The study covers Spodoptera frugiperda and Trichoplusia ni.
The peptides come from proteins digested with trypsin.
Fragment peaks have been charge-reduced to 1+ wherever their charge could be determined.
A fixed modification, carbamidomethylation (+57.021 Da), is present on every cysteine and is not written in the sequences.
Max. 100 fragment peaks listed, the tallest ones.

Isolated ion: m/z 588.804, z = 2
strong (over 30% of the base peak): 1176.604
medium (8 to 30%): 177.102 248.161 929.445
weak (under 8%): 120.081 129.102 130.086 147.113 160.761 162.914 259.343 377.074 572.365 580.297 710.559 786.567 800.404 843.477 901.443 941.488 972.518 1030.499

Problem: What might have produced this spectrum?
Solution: GFENRPVETK
Reliability: firm, 99%
Other possibilities: none

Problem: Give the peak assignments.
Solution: {"y1": 147.113, "y2": 248.161, "y7": 843.477, "y8": 972.518, "b7": 800.404, "b8": 929.445, "b9": 1030.499, "y1-H2O": 129.102, "y1-NH3": 130.086, "a2": 177.102, "prec-NH3(2+)": 580.297, "prec": 1176.604, "imm(F)": 120.081}

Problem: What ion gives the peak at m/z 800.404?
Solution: The m/z 800.404 peak is b7, meaning the first 7 residues (GFENRPV), charge 1+.

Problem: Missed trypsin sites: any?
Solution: None present.

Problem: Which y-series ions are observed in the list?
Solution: y1, y2, y7 and y8.

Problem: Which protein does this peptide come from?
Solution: Maternal protein tudor-like isoform X1 (LOC113498000, A0A7E5VZE7, Trichoplusia ni), residues 635 to 644.